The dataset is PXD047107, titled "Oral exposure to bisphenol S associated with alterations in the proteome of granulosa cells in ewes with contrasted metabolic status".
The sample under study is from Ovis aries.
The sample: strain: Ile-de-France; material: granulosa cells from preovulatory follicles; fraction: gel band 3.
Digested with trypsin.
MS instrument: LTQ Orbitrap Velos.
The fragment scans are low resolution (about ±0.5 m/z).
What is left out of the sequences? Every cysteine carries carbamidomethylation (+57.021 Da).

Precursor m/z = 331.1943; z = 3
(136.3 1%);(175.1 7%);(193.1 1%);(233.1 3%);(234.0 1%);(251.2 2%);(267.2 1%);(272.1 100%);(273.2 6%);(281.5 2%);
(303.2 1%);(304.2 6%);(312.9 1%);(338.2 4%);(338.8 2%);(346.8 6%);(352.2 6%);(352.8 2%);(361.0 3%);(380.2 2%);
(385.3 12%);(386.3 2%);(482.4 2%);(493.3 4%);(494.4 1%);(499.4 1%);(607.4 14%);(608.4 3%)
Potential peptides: {"IHELNLPR": 0.99}
PTMs: none | Formula: C44H74N14O12 | Precursor error: +0.0 ppm | Intensity explained: 82% | Bonds covered: 6 of 7 | Protein: Serpin domain-containing protein (JEQ12_008023, A0A835ZX46) | Taxon: Ovis aries | Precursor neutral mass: 990.561 Da
Marked peaks: y2 (272.1) | b5 (607.4) | y3 (385.3) | y1 (175.1) | b5(2+) (304.2) | b4 (493.3) | b6(2+) (361.0) | b2-H2O (233.1) | b5 13C (608.4) | b2 (251.2) | b3 (380.2) | y3 13C (386.3) | b4 13C (494.4) | y4 (499.4)